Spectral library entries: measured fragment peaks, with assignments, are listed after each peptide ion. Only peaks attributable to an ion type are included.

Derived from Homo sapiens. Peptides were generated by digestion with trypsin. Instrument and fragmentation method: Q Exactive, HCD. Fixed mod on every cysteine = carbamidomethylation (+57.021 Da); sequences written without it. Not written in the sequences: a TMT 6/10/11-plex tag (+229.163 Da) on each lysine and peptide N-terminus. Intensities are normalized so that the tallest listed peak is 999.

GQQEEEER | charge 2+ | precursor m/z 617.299
[304.161,999] "y2";
[175.119,879] "y1";
[930.438,737] "b6";
[801.396,338] "b5";
[230.170,332] "tag ion";
[672.351,332] "b4";
[543.309,246] "b3";
[158.092,180] "y1-NH3";
[415.253,180] "b2"
Certainty: secure

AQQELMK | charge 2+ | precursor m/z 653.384
[230.170,999] "tag ion";
[376.276,482] "y1";
[686.364,220] "b4";
[301.208,216] "b1";
[799.451,208] "b5";
[507.316,139] "y2";
[620.399,137] "y3";
[273.212,136] "a1";
[429.265,127] "b2";
[930.491,115] "b6";
[644.870,55] "precursor-NH3 2+";
[877.500,55] "y5";
[557.325,54] "b3";
[658.374,51] "a4";
[749.443,44] "y4";
[1005.556,36] "y6";
[529.327,31] "a3"
Certainty: secure

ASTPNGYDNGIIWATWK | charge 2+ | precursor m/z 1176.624
[230.170,999] "tag ion";
[376.276,669] "y1";
[562.355,635] "y2";
[461.291,568] "a3";
[388.239,549] "b2";
[663.401,524] "y3";
[489.288,522] "b3";
[1319.643,427] "b11";
[920.530,427] "y5";
[734.441,383] "y4";
[1206.561,381] "b10";
[1432.734,367] "b12";
[1035.497,311] "b8";
[301.208,297] "b1";
[273.213,249] "a1";
[1033.606,248] "y6";
[1149.551,206] "b9";
[1317.749,138] "y9";
[757.399,136] "b6";
[700.380,97] "b5";
[471.276,96] "b3-H2O";
[159.092,92] "Imm-W";
[1291.649,78] "a11";
[287.097,66] "internal DNG"
Certainty: secure

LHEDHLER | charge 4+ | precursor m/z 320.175
[230.170,999] "tag ion";
[343.254,698] "b1";
[175.119,663] "y1";
[304.161,647] "y2";
[417.246,549] "y3";
[315.259,485] "a1";
[724.381,193] "b4";
[362.694,176] "b4 2+";
[277.655,172] "y4 2+";
[240.660,165] "b2 2+";
[364.125,161] "internal HED-H2O";
[480.313,155] "b2";
[286.150,152] "y2-H2O";
[554.301,137] "y4";
[382.135,130] "internal HED";
[225.099,124] "internal DH-CO";
[287.135,115] "y2-NH3";
[158.092,109] "y1-NH3";
[253.093,85] "internal DH";
[390.685,82] "y6-H2O 2+";
[215.139,80] "internal LE-CO";
[267.108,79] "internal HE";
[452.317,78] "a2";
[609.355,69] "b3";
[243.134,38] "internal LE";
[239.114,36] "internal HE-CO";
[326.164,35] "y5-H2O 2+";
[399.233,28] "y3-H2O";
[400.216,27] "y3-NH3";
[335.168,26] "y5 2+";
[251.150,25] "internal HL";
[468.220,24] "y7 2+"
Certainty: secure